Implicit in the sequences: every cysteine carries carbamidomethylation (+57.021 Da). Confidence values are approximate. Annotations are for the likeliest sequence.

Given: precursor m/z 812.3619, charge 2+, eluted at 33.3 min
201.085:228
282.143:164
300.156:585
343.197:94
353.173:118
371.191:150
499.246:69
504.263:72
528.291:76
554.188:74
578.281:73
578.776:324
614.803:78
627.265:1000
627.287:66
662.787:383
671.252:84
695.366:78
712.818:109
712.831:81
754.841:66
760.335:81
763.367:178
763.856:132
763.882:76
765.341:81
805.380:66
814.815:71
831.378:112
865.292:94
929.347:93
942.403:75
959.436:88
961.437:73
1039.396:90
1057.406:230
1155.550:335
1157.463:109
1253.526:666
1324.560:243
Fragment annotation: [(504.263, "y4"), (671.252, "y5 +S[Phospho]"), (929.347, "y7 +EE"), (1057.406, "y8 +Q"), (1253.526, "y10 +PV"), (627.265, "y10++"), (1324.560, "y11 +A"), (662.787, "y11++"), (201.085, "b2 +EA"), (300.156, "b3 +V"), (371.191, "b4 +A"), (695.366, "b7 +PVQ"), (831.378, "y7-H3PO4"), (959.436, "y8-H3PO4"), (1039.396, "y8-H2O"), (1155.550, "y10-H3PO4"), (578.281, "y10-H3PO4++"), (282.143, "b3-H2O"), (343.197, "a4"), (763.367, "precursor-H3PO4++")]
ID: EAVAPVQEES[Phospho]DLEK (99%)
Elemental formula: C65H107N16O30P | Error: +1.0 ppm | Observed mass: 1622.709 Da | Residues the ladder does not order: E1-A2, P5-V6, D11-K14

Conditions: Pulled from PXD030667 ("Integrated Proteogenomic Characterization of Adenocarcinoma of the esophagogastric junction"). Organism of origin: Homo sapiens. The peptides come from proteins digested with trypsin. The experiment used autoflex as its mass spectrometer.